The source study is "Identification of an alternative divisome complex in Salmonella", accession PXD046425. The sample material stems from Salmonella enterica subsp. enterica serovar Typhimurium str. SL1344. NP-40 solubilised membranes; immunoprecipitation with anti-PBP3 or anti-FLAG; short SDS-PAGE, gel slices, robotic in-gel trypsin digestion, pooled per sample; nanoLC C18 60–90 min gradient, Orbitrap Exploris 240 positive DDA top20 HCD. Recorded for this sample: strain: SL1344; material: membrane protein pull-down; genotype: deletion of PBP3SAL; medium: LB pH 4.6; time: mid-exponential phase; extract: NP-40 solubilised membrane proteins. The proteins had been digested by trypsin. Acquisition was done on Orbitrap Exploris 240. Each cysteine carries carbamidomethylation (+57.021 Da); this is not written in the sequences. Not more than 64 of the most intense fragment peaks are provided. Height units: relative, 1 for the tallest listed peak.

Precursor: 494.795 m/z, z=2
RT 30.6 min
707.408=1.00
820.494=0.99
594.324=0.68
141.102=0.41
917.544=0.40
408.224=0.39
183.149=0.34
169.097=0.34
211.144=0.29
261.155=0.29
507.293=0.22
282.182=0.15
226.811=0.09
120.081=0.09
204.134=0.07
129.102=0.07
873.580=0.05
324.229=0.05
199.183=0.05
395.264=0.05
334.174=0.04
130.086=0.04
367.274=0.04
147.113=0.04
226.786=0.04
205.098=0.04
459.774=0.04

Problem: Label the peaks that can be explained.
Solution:
120.081: imm(F)
129.102: y1-H2O
130.086: y1-NH3
141.102: a2
147.113: y1
169.097: b2
183.149: int(PL-CO)
204.134: y2
205.098: int(FG)
211.144: int(PL)
261.155: y3
282.182: b3
324.229: int(PLL)
334.174: int(SVF)
395.264: b4
408.224: y4
507.293: y5
594.324: y6
707.408: y7
820.494: y8
917.544: y9

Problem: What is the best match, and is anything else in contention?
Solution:
- APLLSVFGGK [99%]